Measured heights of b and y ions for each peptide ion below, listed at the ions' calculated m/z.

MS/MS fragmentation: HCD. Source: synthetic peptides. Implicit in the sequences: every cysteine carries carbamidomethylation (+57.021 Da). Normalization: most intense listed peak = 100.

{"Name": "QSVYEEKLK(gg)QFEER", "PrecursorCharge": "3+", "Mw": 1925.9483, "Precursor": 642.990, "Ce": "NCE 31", "m_z": [175.12, 216.10, 304.16, 315.17, 433.20, 475.74, 532.28, 580.27, 596.33, 610.32, 660.85, 708.33, 725.37, 806.90, 856.44, 899.95, 950.47, 977.49, 1063.55, 1191.65, 1320.69, 1449.73], "I": [14, 13, 29, 7, 17, 7, 8, 30, 28, 1, 47, 44, 57, 100, 37, 21, 33, 3, 22, 4, 3, 1], "assignment": ["y1", "b2", "y2", "b3", "y3", "y6++", "y7++", "y4", "y8++", "b9++", "y9++", "y5", "y10++", "y11++", "y12++", "y13++", "y6", "b8", "y7", "y8", "y9", "y10"]}

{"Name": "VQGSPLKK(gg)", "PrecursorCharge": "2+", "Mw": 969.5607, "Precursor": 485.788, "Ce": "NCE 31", "m_z": [228.13, 261.16, 285.16, 300.20, 343.71, 372.19, 389.25, 436.25, 502.33, 599.39, 686.42, 743.44, 871.50], "I": [40, 9, 10, 4, 1, 4, 29, 4, 5, 60, 16, 100, 4], "assignment": ["b2", "y1", "b3", "y4++", "y5++", "b4", "y2", "y7++", "y3", "y4", "y5", "y6", "y7"]}

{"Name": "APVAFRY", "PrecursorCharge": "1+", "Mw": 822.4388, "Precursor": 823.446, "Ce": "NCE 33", "m_z": [169.10, 268.17, 338.18, 339.20, 485.25, 486.27, 556.29, 642.37], "I": [44, 84, 27, 100, 10, 40, 16, 96], "assignment": ["b2", "b3", "y2", "b4", "y3", "b5", "y4", "b6"]}

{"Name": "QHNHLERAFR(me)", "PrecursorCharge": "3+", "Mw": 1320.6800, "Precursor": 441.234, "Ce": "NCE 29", "m_z": [189.13, 266.12, 282.17, 336.20, 346.70, 403.24, 407.24, 471.77, 528.79, 567.28, 597.32], "I": [10, 4, 11, 2, 10, 25, 6, 46, 100, 1, 14], "assignment": ["y1", "b2", "y4++", "y2", "y5++", "y6++", "y3", "y7++", "y8++", "b9++", "y9++"]}